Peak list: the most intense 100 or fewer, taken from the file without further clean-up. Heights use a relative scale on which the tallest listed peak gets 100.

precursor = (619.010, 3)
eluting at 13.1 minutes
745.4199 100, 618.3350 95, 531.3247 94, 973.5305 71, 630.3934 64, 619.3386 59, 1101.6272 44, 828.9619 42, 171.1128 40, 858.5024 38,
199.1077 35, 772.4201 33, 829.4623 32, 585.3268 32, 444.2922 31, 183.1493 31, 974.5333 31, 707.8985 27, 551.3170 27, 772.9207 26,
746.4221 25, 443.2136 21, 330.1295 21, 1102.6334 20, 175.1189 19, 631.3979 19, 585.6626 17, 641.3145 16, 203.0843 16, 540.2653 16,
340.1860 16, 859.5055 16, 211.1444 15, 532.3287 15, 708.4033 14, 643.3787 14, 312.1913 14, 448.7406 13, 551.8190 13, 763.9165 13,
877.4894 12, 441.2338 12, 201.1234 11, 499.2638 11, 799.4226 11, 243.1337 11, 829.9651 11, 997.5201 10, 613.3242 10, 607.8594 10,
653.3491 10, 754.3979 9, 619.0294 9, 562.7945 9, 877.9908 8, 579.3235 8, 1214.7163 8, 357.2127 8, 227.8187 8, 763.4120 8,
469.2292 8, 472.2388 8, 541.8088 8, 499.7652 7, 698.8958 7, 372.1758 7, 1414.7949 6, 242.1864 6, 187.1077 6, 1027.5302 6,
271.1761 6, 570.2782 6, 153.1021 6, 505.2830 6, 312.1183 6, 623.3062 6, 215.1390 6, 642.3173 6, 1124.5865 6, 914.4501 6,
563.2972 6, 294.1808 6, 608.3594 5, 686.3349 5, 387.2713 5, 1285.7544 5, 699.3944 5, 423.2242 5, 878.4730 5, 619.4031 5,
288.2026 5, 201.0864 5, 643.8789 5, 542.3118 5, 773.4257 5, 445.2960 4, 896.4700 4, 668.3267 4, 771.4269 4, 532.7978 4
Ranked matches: {"TPLEEAIKDIDVSGVLR": 0.70, "TPIEEAIKDIDVSGVLR": 0.25}
Peak annotations (best match):
y7 745.4199
y5 531.3247
y9 973.5305
y6 630.3934
y10 1101.6272
y15(2+) 828.9619
a2 171.1128
y8 858.5024
b2 199.1077
y14(2+) 772.4201
y15(2+) 13C 829.4623
y16(3+) 585.3268
y4 444.2922
int. PL-CO 183.1493
y9 13C 974.5333
y13(2+) 707.8985
y10(2+) 551.3170
y14(2+) 13C 772.9207
y7 13C 746.4221
int. LEEA 443.2136
int. EEA 330.1295
y10 13C 1102.6334
y1 175.1189
y6 13C 631.3979
y16(3+) 13C 585.6626
b6 641.3145
int. PLEEA 540.2653
int. PLE 340.1860
y8 13C 859.5055
int. PL 211.1444
y5 13C 532.3287
y13(2+) 13C 708.4033
y12(2+) 643.3787
b3 312.1913
y10(2+) 13C 551.8190
y14-H2O(2+) 13C 763.9165
y16(2+) 877.4894
b4 441.2338
b9(2+) 499.2638
int. LE 243.1337
y15(2+) 13C2 829.9651
b9 997.5201
b11(2+) 613.3242
y11(2+) 607.8594
int. PLEEAI 653.3491
b7 754.3979
y16(2+) 13C 877.9908
y11 1214.7163
int. IKD 357.2127
y14-H2O(2+) 763.4120
int. PLEE 469.2292
int. KDID 472.2388
b9(2+) 13C 499.7652
y13-H2O(2+) 698.8958
int. LEE 372.1758
y13 1414.7949
int. IK 242.1864
int. VS 187.1077
y2-NH3 271.1761
b5 570.2782
int. EEA-H2O 312.1183
b6-H2O 623.3062
int. LE-CO 215.1390
b6 13C 642.3173
b3-H2O 294.1808
y11(2+) 13C 608.3594
y3 387.2713
y12 1285.7544
y13-H2O(2+) 13C 699.3944
b4-H2O 423.2242
y2 288.2026
int. EA 201.0864
y12(2+) 13C 643.8789
y14(2+) 13C2 773.4257
y4 13C 445.2960

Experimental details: Digested with trypsin. Spectrometer: Orbitrap Exploris 240.